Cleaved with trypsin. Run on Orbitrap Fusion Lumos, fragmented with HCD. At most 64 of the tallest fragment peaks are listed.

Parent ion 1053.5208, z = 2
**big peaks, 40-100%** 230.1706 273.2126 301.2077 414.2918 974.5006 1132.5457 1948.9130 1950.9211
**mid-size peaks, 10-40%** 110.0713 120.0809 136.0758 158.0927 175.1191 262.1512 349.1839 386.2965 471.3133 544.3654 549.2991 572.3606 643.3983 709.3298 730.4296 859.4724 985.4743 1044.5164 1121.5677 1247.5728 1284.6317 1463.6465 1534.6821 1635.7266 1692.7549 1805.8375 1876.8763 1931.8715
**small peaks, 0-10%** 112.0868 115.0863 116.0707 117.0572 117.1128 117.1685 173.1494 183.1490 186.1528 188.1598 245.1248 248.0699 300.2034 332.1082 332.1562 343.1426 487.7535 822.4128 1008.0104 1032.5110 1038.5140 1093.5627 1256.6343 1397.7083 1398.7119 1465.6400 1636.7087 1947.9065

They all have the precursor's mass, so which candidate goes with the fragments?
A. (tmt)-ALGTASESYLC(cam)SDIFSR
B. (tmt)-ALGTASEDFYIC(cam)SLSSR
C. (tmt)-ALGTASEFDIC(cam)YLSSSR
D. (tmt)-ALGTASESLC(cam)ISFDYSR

Selected: B, (tmt)-ALGTASEDFYIC(cam)SLSSR.

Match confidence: very high, 99%
Peak identities: 175.1191 -> y1 +R, 262.1512 -> y2 +S, 349.1839 -> y3 +S, 549.2991 -> y5 +SL, 709.3298 -> y6 +C(cam), 822.4128 -> y7 +I, 985.4743 -> y8 +Y, 1132.5457 -> y9 +F, 1247.5728 -> y10 +D, 1463.6465 -> y12 +SE, 1534.6821 -> y13 +A, 1635.7266 -> y14 +T, 1692.7549 -> y15 +G, 1805.8375 -> y16 +L, 301.2077 -> b1 +(tmt)-A, 414.2918 -> b2 +L, 471.3133 -> b3 +G, 572.3606 -> b4 +T, 643.3983 -> b5 +A, 730.4296 -> b6 +S, 859.4724 -> b7 +E, 974.5006 -> b8 +D, 1121.5677 -> b9 +F, 1284.6317 -> b10 +Y, 1397.7083 -> b11 +I, 158.0927 -> y1-17, 245.1248 -> y2-17, 332.1562 -> y3-17, 273.2126 -> a1, 386.2965 -> a2, 544.3654 -> a4, 1093.5627 -> a9, 1256.6343 -> a10, 1044.5164 -> precursor-18(2+), 248.0699 -> C(cam)S internal, 332.1082 -> SED internal, 112.0868 -> imm(R-17), 120.0809 -> imm(F), 136.0758 -> imm(Y), 230.1706 -> whole tag, 1398.7119 -> b11+i, 1636.7087 -> y14+i